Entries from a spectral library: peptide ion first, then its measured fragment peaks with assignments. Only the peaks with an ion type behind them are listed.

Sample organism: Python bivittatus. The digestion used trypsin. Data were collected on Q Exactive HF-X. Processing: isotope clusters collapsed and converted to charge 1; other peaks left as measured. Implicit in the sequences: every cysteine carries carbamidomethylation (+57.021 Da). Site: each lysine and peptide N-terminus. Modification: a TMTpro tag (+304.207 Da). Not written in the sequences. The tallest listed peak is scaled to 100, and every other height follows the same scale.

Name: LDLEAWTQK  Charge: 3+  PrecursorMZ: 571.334
159.092	100	imm W
212.103	2	int. TQ-H2O
226.163	1	y1++
230.114	5	int. TQ
230.129	3	int. AW-CO
243.134	2	int. LE
258.124	4	int. AW
260.139	2	int. WT-CO
288.134	2	int. WT
290.193	2	y2++
305.214	10	whole tag
390.304	3	a1+
418.299	11	b1+
424.751	1	y4-H2O++
425.243	1	y4-NH3++
451.320	58	y1+
533.326	46	b2+
561.368	13	y2-H2O+
562.352	28	y2-NH3+
579.379	33	y2+
618.415	3	a3+
646.409	37	b3+
662.415	2	y3-H2O+
680.426	37	y3+
747.457	8	a4+
775.452	78	b4+
818.494	6	a5+
828.478	2	b5-H2O+
846.489	73	b5+
866.506	4	y4+
1032.568	4	b6+
1115.607	2	b7-H2O+
Estimated confidence: 0.99